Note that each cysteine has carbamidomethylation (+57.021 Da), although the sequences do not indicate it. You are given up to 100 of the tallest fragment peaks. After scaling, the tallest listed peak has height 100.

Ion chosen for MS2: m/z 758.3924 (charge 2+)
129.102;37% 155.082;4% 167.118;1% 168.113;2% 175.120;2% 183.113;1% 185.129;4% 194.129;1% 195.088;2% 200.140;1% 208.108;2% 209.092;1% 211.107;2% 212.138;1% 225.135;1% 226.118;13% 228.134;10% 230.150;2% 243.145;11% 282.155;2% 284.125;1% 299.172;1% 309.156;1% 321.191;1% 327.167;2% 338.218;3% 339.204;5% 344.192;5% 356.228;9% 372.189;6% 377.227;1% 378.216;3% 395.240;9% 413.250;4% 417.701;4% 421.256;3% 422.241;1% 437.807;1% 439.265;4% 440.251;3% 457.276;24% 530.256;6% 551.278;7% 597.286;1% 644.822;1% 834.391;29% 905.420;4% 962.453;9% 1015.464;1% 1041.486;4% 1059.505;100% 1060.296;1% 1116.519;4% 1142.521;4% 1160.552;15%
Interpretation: INKTPGAPGESTTSR
How sure: high
Modified residues: none | Molecular formula: C62H106N20O24 | Explained intensity: 73% | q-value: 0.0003 | Protein match: Mitochondrial phosphate carrier protein (NCU05390, Q1K8S4) | Location: 253-267 | Neutral mass: 1514.770 Da | Residues whose order the peaks leave open: I1-N2, G6-A7, P8-E10, S11-S14
Assigned peaks: 1059.505 (y11), 834.391 (y8), 457.276 (b4), 1160.552 (y12), 226.118 (int(PGA)), 243.145 (int(NK)), 228.134 (b2), 356.228 (b3), 962.453 (y10), 551.278 (y5), 530.256 (y11^2), 339.204 (b3-NH3), 344.192 (int(NKT)), 155.082 (int(PG)), 1041.486 (y11-H2O), 417.701 (y8^2), 439.265 (b4-H2O), 440.251 (b4-NH3), 338.218 (b3-H2O), 175.120 (y1), 230.150 (int(KT)), 211.107 (b2-NH3), 327.167 (int(TPGA)), 644.822 (y13^2), 200.140 (a2), 212.138 (int(KT-H2O)), 284.125 (int(PGE))

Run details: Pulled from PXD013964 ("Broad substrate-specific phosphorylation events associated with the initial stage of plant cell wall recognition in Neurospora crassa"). The sample under study is from Neurospora crassa. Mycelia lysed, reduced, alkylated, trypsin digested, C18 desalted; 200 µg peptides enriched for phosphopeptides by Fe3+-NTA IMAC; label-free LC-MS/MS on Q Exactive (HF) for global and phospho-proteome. Conditions of this sample: strain: FGSC 2489; genotype: wild type; medium: Vogel's salts, pre-grown on 2% sucrose; treatment: glucomannodextrins; dose: 2 mM; time: 2 minute. Digestion: trypsin.